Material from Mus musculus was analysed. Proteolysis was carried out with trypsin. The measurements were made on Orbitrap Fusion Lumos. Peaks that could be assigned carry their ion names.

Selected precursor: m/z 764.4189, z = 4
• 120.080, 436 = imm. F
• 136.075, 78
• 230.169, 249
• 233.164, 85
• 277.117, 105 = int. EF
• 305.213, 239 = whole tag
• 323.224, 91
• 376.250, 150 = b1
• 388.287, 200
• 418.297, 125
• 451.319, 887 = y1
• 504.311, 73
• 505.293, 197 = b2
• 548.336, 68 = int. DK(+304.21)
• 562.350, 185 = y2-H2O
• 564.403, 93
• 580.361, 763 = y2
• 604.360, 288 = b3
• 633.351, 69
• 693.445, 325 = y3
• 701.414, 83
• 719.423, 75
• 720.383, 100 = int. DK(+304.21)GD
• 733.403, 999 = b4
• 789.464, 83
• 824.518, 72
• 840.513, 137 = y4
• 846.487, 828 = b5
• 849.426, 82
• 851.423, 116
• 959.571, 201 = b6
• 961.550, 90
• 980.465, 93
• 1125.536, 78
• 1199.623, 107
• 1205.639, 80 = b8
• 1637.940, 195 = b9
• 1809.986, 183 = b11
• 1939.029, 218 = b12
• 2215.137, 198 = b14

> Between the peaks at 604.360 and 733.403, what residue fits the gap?
Subtraction gives 129.043, which matches the residue mass of glutamate (E) (129.043).

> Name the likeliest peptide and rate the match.
(+304.21)-AEVELIMDK(+304.21)GDEFEFLEK(+304.21)
Certainty: very high, 99%
Could also be: none close

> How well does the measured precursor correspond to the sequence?
The expected m/z is 764.4186, making the error +0.4 ppm.